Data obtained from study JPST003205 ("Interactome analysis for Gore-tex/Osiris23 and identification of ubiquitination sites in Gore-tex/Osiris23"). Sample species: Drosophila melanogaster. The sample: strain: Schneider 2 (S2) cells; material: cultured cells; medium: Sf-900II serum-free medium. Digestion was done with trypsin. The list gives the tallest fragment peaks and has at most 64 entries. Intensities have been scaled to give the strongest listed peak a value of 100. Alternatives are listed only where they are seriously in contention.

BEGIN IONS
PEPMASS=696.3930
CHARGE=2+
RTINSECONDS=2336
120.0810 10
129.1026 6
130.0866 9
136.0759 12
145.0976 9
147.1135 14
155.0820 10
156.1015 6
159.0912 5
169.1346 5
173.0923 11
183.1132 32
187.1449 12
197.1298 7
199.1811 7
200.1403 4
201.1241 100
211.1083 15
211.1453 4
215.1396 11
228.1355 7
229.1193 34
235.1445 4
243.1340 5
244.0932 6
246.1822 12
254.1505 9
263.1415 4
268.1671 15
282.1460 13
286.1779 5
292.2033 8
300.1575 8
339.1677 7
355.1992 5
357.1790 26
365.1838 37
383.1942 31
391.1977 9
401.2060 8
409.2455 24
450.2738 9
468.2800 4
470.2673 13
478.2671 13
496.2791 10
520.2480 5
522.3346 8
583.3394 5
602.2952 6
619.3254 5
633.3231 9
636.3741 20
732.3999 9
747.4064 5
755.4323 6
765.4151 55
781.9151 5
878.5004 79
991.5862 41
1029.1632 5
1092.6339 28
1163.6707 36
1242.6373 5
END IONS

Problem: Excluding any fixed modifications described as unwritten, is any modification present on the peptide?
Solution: No, none.

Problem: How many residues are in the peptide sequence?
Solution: The peptide is 12 residues long.

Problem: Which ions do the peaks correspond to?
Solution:
- 147.1135: y1
- 246.1822: y2
- 409.2455: y3
- 522.3346: y4
- 636.3741: y5
- 765.4151: y6
- 878.5004: y7
- 991.5862: y8
- 1092.6339: y9
- 1163.6707: y10
- 229.1193: b2
- 300.1575: b3
- 401.2060: b4
- 129.1026: y1-H2O
- 130.0866: y1-NH3
- 747.4064: y6-H2O
- 211.1083: b2-H2O
- 282.1460: b3-H2O
- 383.1942: b4-H2O
- 496.2791: b5-H2O
- 201.1241: a2
- 145.0976: internal-AT-CO
- 155.0820: internal-AT-H2O
- 173.0923: internal-AT
- 187.1449: internal-TL-CO
- 197.1298: internal-TL-H2O
- 200.1403: internal-NL-CO
- 215.1396: internal-TL
- 228.1355: internal-NL
- 235.1445: internal-YV-CO
- 243.1340: internal-IE
- 244.0932: internal-EN
- 263.1415: internal-YV
- 268.1671: internal-ATL-H2O
- 286.1779: internal-ATL
- 339.1677: internal-IEN-H2O
- 357.1790: internal-IEN
- 391.1977: internal-NLY
- 136.0759: imm Y

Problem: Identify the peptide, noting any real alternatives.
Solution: EVATLIENLYVK - firm, 99%